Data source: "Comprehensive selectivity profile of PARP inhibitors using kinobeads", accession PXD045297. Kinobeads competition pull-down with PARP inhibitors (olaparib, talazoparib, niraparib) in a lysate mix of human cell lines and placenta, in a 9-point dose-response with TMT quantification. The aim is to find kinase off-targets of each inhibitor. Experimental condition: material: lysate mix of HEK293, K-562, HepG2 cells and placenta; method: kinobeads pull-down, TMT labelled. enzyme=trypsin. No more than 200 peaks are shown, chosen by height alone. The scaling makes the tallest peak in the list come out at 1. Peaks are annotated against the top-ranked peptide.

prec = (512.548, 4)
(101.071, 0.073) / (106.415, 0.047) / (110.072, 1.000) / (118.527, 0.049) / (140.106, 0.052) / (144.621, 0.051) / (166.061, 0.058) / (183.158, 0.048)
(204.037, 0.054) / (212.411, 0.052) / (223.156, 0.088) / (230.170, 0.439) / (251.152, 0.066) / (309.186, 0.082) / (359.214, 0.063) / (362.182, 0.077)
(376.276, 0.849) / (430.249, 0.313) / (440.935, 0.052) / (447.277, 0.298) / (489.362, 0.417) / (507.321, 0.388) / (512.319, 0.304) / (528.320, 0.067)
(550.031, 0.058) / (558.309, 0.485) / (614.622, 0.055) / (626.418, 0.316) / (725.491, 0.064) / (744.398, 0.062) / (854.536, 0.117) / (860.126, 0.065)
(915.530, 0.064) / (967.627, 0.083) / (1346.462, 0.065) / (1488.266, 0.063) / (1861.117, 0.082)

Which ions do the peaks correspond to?
101.071 -> immonium Q; 110.072 -> immonium H; 223.156 -> internal-HL-CO; 230.170 -> cleaved tag; 251.152 -> internal-HL; 359.214 -> b1; 376.276 -> y1; 430.249 -> b2; 489.362 -> y2; 558.309 -> b3; 626.418 -> y3; 725.491 -> y4; 744.398 -> b5; 854.536 -> y5; 967.627 -> y6

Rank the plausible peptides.
  (+229.16)-EAQVSAQHLEVHLK(+229.16) (firm)

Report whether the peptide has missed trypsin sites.
There are none.